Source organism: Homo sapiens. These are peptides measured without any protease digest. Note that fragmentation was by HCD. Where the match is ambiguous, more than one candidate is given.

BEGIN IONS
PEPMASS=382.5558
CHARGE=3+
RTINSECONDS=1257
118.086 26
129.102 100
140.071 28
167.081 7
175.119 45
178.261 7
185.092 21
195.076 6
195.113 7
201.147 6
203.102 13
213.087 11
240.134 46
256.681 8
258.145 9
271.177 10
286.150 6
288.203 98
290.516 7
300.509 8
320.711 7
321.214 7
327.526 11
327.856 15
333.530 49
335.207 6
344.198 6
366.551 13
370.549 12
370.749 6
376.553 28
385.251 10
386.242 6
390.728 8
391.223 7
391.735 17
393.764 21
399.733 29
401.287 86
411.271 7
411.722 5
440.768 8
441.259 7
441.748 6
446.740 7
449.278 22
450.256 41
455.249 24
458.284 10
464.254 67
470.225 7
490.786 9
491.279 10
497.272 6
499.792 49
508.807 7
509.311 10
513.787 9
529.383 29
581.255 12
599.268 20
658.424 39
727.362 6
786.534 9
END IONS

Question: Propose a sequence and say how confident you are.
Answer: ETEKEKILR
Est. probability: 99%

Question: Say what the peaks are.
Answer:
y2 288.203
y3 401.287
y1 175.119
y5 658.424
y4 529.383
parent-H2O+++ 376.553
y7-H2O++ 449.278
y6++ 393.764
b5-H2O 599.268
a2 203.102
b2-H2O 213.087
y2-NH3 271.177
y7++ 458.284
y6-NH3++ 385.251
y4-NH3++ 256.681
y8++ 508.807
b4-H2O 470.225
y5-H2O++ 320.711
b6-H2O 727.362
int KEK 386.242
y3++ 201.147

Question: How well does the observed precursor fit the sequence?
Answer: The theoretical m/z is 382.5557, which gives an error of +0.3 ppm.

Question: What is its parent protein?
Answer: Phosphatidylinositol 3,4,5-trisphosphate 5-phosphatase 1 (INPP5D, Q92835), residues 362 to 370.